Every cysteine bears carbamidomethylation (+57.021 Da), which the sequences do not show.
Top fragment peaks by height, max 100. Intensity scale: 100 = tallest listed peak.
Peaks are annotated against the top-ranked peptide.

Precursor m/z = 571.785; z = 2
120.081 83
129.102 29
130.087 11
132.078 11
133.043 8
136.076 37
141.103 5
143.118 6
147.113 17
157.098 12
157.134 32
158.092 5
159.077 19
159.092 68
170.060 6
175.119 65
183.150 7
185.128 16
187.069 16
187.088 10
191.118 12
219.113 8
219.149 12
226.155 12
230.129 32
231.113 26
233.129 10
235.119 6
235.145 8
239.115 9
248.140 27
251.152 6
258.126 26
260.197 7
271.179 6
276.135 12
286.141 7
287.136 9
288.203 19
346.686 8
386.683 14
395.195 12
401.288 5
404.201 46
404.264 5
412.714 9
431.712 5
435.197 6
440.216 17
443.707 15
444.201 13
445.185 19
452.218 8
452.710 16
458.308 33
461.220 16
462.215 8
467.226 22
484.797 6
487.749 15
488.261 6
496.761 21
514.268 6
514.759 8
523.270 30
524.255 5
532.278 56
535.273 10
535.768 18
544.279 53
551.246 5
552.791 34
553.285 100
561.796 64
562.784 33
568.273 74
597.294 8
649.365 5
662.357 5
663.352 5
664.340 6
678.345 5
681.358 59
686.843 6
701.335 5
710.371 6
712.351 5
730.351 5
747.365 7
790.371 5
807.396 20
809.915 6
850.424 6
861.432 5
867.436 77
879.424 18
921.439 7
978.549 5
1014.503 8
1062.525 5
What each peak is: 120.081 [imm. F]; 867.436 [y6]; 568.273 [y4]; 159.092 [imm. W]; 175.119 [y1]; 681.358 [y5]; 136.076 [imm. Y]; 562.784 [prec-H2O^2]; 248.140 [a2]; 258.126 [b2-H2O]; 467.226 [y3]; 445.185 [b3-NH3]; 444.201 [b3-H2O]; 276.135 [b2]; 287.136 [y2-NH3]; 1014.503 [y7]; 462.215 [b3]; 158.092 [y1-NH3]; 663.352 [y5-H2O]; 551.246 [y4-NH3]
Ranking:
  QFWLTYER (prob. 0.99)
Elemental formula: C55H75N13O14
Calculated mass: 1141.5556 Da
Bonds covered: 6 of 7
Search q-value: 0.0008
Measured neutral mass: 1141.555 Da
Order taken from the database: Y6-E7

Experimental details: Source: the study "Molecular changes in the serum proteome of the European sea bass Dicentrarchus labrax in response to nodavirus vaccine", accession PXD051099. Species sampled: Dicentrarchus labrax. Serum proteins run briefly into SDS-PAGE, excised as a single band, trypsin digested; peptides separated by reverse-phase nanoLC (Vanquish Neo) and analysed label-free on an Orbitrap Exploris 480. Sample conditions: material: blood serum. Proteins were digested with trypsin. Data acquired on Orbitrap Exploris 480.